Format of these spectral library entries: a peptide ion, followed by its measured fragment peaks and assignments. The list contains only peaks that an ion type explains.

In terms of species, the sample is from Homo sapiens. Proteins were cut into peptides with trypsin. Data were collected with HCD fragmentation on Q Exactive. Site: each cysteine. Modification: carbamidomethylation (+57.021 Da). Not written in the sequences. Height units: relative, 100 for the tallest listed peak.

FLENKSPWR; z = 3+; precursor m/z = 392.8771
102.0552 2 imm. E
120.0808 100 imm. F
158.0924 2 y1-17
175.1189 11 y1
215.1388 5 LE-28 internal
226.0823 3 EN-18 internal
229.6292 7 y3^2+
233.1646 22 a2
243.1329 4 LE internal
243.1457 4 b2-18
244.0930 1 EN internal
261.1597 3 b2
337.1919 3 y5^2+
357.1769 2 LEN internal
361.1980 5 y2
449.7295 12 y7-18^2+
458.2503 42 y3
458.7362 3 y7^2+
506.7670 2 y8-17^2+
515.2770 6 y8^2+
527.2717 5 y4-18
545.2820 32 y4
673.3767 9 y5
770.3965 3 y6-17
787.4185 10 y6
916.4642 3 y7
Estimated confidence: 0.99

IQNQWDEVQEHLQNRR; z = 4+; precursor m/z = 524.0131
101.0712 9 imm. Q
102.0551 8 imm. E
110.0714 7 imm. H
112.0869 4 imm. R-17
159.0916 43 imm. W
175.1190 15 y1
225.1236 11 b2-17
242.1496 30 b2
243.1087 26 QN internal
245.0770 11 DE internal
275.1587 2 y6^3+
356.1924 6 b3
371.1668 2 QNQ internal
393.8813 4 y9^3+
403.7221 5 y6-17^2+
412.2352 28 y6^2+
431.1548 2 WDE internal
467.7493 4 y7-18^2+
476.7566 21 y7^2+
484.2509 9 b4
531.7804 5 y8-18^2+
532.2727 19 y8-17^2+
540.7855 68 y8^2+
556.2955 4 y4-17
581.8080 6 y9-17^2+
590.3194 47 y9^2+
645.8351 30 y10-18^2+
654.8403 60 y10^2+
669.3753 2 y5-17
703.3484 10 y11-18^2+
703.8439 16 y11-17^2+
712.3539 100 y11^2+
768.3345 2 b6-17
785.3596 2 b6
796.3886 5 y12-18^2+
796.8824 12 y12-17^2+
805.3932 64 y12^2+
860.9107 15 y13-17^2+
869.4238 4 y13^2+
869.9236 6 y13^2+ M+1
914.3960 2 b7
935.4771 2 y7-17
Estimated confidence: 0.99

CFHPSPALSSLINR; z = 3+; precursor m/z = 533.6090
110.0714 37 imm. H
120.0808 39 imm. F
133.0428 5 a1
147.0761 6 SS-28 internal
167.0813 5 PS-18 internal
173.1284 44 LS-28 internal
175.0710 6 SS internal
175.1189 27 y1
183.1129 7 LS-18 internal
185.0917 5 PS internal
201.1233 23 LS internal
235.1187 11 HP internal
272.1372 9 y2-17
289.1614 18 y2
306.1231 6 b5-18^2+
315.1289 9 b5^2+
363.6541 7 b6^2+
399.1733 7 b7^2+
402.2455 61 y3
427.1534 7 b3-18
445.1647 45 b3
515.3296 35 y4
602.3608 58 y5
611.2376 14 b5-18
629.2497 22 b5
671.3827 9 y6-18
689.3926 98 y6
769.3431 15 a7
797.3380 100 b7
802.4774 21 y7
910.4230 16 b8
979.4412 5 b9-18
1066.4733 7 b10-18
Estimated confidence: 0.99

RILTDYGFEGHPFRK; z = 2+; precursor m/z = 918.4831
102.0550 7 imm. E
110.0710 3 imm. H
112.0868 3 imm. R-17
129.1017 3 y1-18
136.0750 3 imm. Y
147.1124 2 y1
253.1649 2 b2-17
286.1866 2 y2-17
303.2130 3 y2
484.3229 3 b4
530.3077 12 y4-17
547.3344 9 y4
582.3232 10 b5-17
599.3503 87 b5
645.3160 3 b11^2+
684.3920 4 y5
724.3849 2 y6-17
741.4147 27 y6
831.4311 3 y14-18^2+
831.9273 3 y14-18^2+ M+1
836.9133 5 b14-17^2+
845.4275 19 b14^2+
845.9244 34 b14^2+ M+1
870.4529 3 y7
909.4769 28 prec-18^2+
909.9688 100 prec-17^2+
1067.5543 5 a9
1074.5448 6 y9
1095.5446 25 b9
1152.5688 5 b10
1220.5830 4 y10-17
1237.6106 63 y10
1261.6326 5 a11
1272.6030 3 b11-17
1289.6244 17 b11
1352.6417 3 y11
1453.6838 4 y12
1566.7789 4 y13
1679.8600 5 y14
Estimated confidence: 0.98